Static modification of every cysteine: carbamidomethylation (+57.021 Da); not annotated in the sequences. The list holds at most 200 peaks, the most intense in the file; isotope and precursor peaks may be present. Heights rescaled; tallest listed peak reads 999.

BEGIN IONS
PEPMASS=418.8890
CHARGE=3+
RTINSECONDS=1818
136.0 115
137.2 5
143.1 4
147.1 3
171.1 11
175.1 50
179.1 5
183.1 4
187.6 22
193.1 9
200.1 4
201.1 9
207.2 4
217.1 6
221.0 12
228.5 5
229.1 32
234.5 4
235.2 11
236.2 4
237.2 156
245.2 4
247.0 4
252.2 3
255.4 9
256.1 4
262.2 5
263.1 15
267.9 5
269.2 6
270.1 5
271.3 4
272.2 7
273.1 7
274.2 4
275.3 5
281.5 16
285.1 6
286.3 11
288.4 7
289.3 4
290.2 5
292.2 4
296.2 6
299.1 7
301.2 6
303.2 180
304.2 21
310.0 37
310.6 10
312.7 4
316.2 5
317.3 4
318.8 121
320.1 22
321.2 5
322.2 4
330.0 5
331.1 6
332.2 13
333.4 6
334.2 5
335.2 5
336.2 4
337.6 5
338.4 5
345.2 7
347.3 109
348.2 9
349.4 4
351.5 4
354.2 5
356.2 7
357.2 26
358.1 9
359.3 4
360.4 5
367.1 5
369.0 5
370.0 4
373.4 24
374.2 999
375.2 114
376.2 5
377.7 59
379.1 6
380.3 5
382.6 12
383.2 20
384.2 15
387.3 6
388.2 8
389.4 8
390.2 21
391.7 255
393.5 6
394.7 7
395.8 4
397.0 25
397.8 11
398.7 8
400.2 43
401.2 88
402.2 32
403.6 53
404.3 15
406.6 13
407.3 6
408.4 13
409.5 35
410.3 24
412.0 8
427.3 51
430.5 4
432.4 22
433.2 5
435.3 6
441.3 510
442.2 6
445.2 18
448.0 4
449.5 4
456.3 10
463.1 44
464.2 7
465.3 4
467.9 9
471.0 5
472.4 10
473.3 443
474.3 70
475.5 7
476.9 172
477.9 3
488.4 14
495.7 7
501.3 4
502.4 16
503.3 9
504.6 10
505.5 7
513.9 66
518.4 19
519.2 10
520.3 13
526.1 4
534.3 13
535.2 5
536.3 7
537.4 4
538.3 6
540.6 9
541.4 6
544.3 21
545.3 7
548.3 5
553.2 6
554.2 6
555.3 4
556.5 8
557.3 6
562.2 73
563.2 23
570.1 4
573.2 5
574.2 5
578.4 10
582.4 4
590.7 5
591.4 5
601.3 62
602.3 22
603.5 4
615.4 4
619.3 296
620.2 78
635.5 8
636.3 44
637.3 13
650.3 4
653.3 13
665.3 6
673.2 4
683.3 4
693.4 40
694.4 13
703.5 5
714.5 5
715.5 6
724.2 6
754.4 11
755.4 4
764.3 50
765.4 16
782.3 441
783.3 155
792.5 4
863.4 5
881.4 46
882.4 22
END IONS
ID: VESFVGYVAQR
Confidence: 99%
PTMs: none
Monoisotopic mass: 1253.6404 Da
Precursor mass error: +3.8 ppm
Explained intensity: 76%
From protein: Probable M18 family aminopeptidase 2 (apeB, P9WHT1)
Protein's organism: Mycobacterium tuberculosis
Neutral mass: 1253.645 Da
Order not fixed by the main ion series: V1-E2, S3-F4
What each peak is: 136.0 -> Imm-Y, 175.1 -> y1, 187.6 -> y3++, 229.1 -> b2, 237.2 -> y4++, 303.2 -> y2, 318.8 -> y5++, 347.3 -> y6++, 357.2 -> y3-NH3, 358.1 -> y3-NH3 isotope, 374.2 -> y3, 375.2 -> y3 isotope, 391.7 -> b7++, 441.3 -> b8++, 463.1 -> b4, 464.2 -> b4 isotope, 473.3 -> y4, 474.3 -> y4 isotope, 476.9 -> b9++, 513.9 -> y9++, 562.2 -> b5, 563.2 -> b5 isotope, 601.3 -> b6-H2O, 602.3 -> b6-H2O isotope, 619.3 -> b6, 620.2 -> b6 isotope, 636.3 -> y5, 637.3 -> y5 isotope, 693.4 -> y6, 694.4 -> y6 isotope, 764.3 -> b7-H2O, 765.4 -> b7-H2O isotope, 782.3 -> b7, 783.3 -> b7 isotope, 881.4 -> b8, 882.4 -> b8 isotope

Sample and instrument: Sample organism: Mycobacterium tuberculosis variant bovis BCG. Proteolysis was carried out with trypsin. MS used: LTQ Orbitrap Velos Pro. Low-resolution MS/MS; allow 0.5 m/z on fragment masses.